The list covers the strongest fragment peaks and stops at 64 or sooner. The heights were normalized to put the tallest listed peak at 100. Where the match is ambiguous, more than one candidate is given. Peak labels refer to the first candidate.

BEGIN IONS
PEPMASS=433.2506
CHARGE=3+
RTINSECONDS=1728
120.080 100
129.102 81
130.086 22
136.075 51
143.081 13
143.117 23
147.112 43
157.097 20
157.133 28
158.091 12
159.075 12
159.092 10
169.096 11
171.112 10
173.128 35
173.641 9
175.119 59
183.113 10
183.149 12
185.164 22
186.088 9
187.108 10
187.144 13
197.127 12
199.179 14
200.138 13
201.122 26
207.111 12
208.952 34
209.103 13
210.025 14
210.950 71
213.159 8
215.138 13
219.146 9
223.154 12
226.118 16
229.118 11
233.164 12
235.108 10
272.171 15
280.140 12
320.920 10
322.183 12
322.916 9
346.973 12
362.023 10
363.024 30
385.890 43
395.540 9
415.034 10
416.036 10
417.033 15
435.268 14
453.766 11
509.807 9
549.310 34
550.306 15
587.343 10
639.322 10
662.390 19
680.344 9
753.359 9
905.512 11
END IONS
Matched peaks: 175.119 y1; 322.183 y2; 435.268 y3; 549.310 y4; 662.390 y5; 905.512 y7; 509.807 y8 2+; 385.890 y9 3+; 143.081 b2; 280.140 b3; 158.091 y1-NH3; 120.080 imm(F)
Peptide: AAHIDKINLFR
Chance of being right: 99%
Elemental formula: C59H96N18O15
Monoisotopic mass: 1296.7303 Da
Precursor error: -0.2 ppm
Matched intensity: 27%
Measured neutral mass: 1296.730 Da
Residues the ladder does not order: D5-K6

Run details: Recorded for this sample: material: tomb wall material. The protease here was trypsin. MS instrument: Orbitrap Exploris 480.